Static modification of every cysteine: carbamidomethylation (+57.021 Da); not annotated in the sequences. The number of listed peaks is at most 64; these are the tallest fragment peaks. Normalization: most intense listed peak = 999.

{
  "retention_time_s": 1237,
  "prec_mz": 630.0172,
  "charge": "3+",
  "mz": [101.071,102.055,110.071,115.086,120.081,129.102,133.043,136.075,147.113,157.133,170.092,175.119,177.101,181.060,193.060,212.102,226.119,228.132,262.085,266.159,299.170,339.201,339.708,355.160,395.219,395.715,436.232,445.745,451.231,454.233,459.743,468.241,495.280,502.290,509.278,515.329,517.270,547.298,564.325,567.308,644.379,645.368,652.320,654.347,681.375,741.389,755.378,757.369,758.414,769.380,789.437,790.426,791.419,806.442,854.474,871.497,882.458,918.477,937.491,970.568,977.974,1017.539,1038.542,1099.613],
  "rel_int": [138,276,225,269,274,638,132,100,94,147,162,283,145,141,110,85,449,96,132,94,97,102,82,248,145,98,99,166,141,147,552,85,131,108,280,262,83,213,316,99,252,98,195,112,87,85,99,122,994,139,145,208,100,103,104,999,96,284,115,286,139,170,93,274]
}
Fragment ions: 101.071 Q immonium, 102.055 E immonium, 110.071 H immonium, 175.119 y(1), 226.119 PQ internal, 228.132 LN internal, 266.159 b(2), 299.170 QGL internal, 339.201 LPQ internal, 355.160 PQE internal, 395.219 b(7)^2+, 436.232 HQGL internal, 451.231 b(8)-NH3^2+, 454.233 PQEV internal, 459.743 b(8)^2+, 509.278 b(9)^2+, 515.329 y(4), 547.298 b(5)-NH3, 564.325 b(5), 644.379 y(5), 654.347 y(11)-NH3^2+, 741.389 y(6)-NH3, 758.414 y(6), 789.437 b(7), 854.474 y(7)-NH3, 871.497 y(7), 918.477 b(8), 970.568 y(8), 1017.539 b(9), 1099.613 y(9)
First choice: KHQGLPQEVLNENLLR
Probability correct: 99%
Elemental formula: C82H138N26O25
Theoretical neutral mass: 1887.0326 Da
Matched intensity: 62%
Bond coverage: 9 of 15
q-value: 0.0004
Protein match: Alpha-S1-casein (CSN1S1, P02662)
Residues: 22-37
Taxon: Bos taurus
Cleavage: one end was not made by the enzyme
Residues the ladder does not order: K1-H2, Q3-L5, P6-Q7, N13-L15

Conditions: This one is from Homo sapiens. Sample details: material: ancient tooth. Digested with trypsin. The experiment used Orbitrap Exploris 480 as its mass spectrometer.